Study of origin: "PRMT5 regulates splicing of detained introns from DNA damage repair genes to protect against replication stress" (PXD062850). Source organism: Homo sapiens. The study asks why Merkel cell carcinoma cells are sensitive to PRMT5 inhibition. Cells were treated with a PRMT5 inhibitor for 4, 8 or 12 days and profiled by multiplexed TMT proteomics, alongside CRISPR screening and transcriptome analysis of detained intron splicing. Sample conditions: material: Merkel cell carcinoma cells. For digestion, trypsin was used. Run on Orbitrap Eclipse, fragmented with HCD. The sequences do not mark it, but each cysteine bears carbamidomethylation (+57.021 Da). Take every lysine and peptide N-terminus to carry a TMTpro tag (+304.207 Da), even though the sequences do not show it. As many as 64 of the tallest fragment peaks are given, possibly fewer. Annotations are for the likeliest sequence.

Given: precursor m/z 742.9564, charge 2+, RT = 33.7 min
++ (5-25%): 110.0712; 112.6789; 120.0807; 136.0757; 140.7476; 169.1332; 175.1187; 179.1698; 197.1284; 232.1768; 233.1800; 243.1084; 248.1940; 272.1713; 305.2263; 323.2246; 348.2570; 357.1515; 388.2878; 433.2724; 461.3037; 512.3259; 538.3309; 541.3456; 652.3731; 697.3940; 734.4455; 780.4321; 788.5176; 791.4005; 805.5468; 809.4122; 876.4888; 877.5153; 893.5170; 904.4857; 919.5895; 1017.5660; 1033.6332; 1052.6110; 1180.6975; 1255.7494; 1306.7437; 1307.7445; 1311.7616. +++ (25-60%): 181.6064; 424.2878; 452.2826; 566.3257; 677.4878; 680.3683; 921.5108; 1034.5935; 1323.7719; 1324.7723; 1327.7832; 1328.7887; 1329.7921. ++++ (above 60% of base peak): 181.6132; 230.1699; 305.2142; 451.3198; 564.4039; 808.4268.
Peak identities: y1 451.3198; b4 808.4268; y2 564.4039; whole tag 305.2142; b5 921.5108; b1 452.2826; a1 424.2878; b3 680.3683; b6 1034.5935; y3 677.4878; b2 566.3257; a4 780.4321; parent-NH3(2+) 734.4455; a5 893.5170; int NNQ 357.1515; b5-NH3 904.4857; y5 919.5895; y4 805.5468; y6 1033.6332; a3 652.3731; int NQ 243.1084; immonium F 120.0807; y4-NH3 788.5176; a2 538.3309; b6-NH3 1017.5660; b4-NH3 791.4005
Suggested sequence: FNNQILK [99%]
PTMs: only the fixed ones
Chemical formula: C56[13C]14H115N13[15N]4O17
Calculated mass: 1483.9008 Da
Precursor error: -1.7 ppm
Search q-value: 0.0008
Protein: Matrix metalloproteinase-16 (MMP16, P51512)
Observed mass: 1483.898 Da
Residues whose order the peaks leave open: none